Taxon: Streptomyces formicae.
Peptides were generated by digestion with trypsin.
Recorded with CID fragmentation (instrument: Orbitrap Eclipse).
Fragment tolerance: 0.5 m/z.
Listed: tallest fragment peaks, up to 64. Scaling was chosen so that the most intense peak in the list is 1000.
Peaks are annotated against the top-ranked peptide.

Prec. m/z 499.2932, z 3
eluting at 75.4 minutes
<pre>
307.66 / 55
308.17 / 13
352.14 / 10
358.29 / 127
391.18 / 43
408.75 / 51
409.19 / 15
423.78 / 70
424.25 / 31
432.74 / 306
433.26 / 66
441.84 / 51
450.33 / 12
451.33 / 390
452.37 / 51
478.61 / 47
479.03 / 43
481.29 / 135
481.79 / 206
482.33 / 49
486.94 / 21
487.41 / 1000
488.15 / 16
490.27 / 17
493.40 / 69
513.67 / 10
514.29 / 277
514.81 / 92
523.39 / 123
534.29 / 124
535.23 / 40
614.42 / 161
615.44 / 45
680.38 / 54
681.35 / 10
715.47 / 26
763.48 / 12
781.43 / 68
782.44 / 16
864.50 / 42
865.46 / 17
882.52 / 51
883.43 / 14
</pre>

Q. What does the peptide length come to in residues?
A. 7 amino acid residues.

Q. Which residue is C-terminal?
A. It is lysine (K).

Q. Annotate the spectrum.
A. y1 = 451.33, y2 = 614.42, y2++ = 307.66, y3 = 715.47, y3++ = 358.29, y4++ = 408.75, b3 = 680.38, b4 = 781.43, b4++ = 391.18, b5 = 882.52, b5++ = 441.84, b6++ = 523.39, b5-H2O = 864.50, b5-H2O++ = 432.74, b6-H2O++ = 514.29, y1 13C = 452.37, y2 13C = 615.44, b3 13C = 681.35, b4 13C = 782.44, b5-H2O 13C = 865.46, b5 13C = 883.43

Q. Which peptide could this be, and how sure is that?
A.
1) [+304.2071]-DFLTTYK[+304.2071] (prob. 0.98)

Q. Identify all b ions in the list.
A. b3, b4, b5 and b6.

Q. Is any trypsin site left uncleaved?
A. None were missed.

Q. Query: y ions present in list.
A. y1, y2, y3 and y4.

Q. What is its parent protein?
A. Lysozyme (KY5_5424c, A0A291QFQ6), residues 187 to 193.